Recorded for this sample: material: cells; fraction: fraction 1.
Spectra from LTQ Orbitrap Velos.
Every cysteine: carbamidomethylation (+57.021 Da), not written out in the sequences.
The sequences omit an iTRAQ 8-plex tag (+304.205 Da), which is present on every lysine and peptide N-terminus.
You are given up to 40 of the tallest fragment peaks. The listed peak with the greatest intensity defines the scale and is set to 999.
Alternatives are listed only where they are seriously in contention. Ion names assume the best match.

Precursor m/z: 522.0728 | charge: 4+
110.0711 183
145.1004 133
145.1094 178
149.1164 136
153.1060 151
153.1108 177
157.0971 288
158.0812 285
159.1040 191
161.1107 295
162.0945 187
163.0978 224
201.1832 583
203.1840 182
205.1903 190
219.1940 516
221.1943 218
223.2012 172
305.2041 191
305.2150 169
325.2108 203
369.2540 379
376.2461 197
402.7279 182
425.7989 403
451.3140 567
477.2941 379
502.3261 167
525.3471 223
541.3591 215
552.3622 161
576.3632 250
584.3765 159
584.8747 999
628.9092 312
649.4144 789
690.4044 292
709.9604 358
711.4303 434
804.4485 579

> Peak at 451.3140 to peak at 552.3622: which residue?
Gap: 101.0482 | Match: threonine (T) | Residue mass: 101.0477

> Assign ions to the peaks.
| m/z | ion |
|---|---|
| 451.31 | y(1) +K |
| 552.36 | y(2) +T |
| 649.41 | y(3) +P |
| 325.21 | y(3)++ |
| 541.36 | y(4)++ +K |
| 584.87 | y(5)++ +S |
| 376.25 | b(1) +A |
| 477.29 | b(2) +T |
| 576.36 | b(3) +V |
| 690.40 | b(4) +N |
| 804.45 | b(5) +N |
| 305.22 | tag ion |

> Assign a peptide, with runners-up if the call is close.
ATVNNISKPTK
Conf.: 0.99
Other contenders: none